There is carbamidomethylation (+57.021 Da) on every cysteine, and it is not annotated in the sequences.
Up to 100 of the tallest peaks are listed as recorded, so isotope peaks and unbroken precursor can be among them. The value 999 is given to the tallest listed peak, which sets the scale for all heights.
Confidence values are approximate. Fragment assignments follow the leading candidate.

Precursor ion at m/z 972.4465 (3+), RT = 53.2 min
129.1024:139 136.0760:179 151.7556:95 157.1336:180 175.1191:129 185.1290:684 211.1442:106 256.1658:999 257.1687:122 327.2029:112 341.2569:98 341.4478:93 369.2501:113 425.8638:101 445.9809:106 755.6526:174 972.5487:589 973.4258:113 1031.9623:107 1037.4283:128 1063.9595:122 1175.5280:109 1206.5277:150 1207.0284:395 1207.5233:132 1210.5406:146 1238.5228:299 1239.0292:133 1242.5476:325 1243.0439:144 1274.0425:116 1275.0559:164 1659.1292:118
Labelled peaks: 256.1658 b3; 185.1290 b2; 1207.0284 y20-CH4SO(2+)+i; 1242.5476 b22(2+); 1238.5228 y20(2+); 157.1336 a2; 1206.5277 y20-CH4SO(2+); 1243.0439 b22(2+)+i; 1239.0292 y20(2+)+i; 1207.5233 y20-CH4SO(2+)+2i; 175.1191 y1; 1037.4283 y8; 1063.9595 y17(2+); 257.1687 b3+i; 1274.0425 y21(2+); 369.2501 b4; 973.4258 y8-CH4SO; 327.2029 internal-AALA; 1031.9623 y17-CH4SO(2+); 341.2569 a4
Best candidate: LAALASDFSEDM(ox)LQEKIEEM(ox)AEQER
Certainty: 90%
Elemental formula: C121H195N31O48S2
Error: -1.2 ppm
Matched intensity: 68%
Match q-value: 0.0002
Protein's organism: Homo sapiens
Observed mass: 2914.318 Da
Order not shown by the fragments: L1-A2, S6-F8, S9-I17, E18-E22, Q23-E24

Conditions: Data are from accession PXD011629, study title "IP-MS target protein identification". Antibody cross-linked to CNBr-activated Sepharose 4B, pull-down from membrane or nuclear extracts; target band excised from Coomassie-stained SDS-PAGE, in-gel digested; LC-MS/MS on Q Exactive or LTQ Orbitrap Velos. Conditions of this sample: material: SDS-PAGE gel band of immunoprecipitate; treatment: immunoprecipitation with monoclonal antibody; extract: antibody pull-down, in-gel digest. Protein cleavage by trypsin. MS/MS fragmentation: HCD.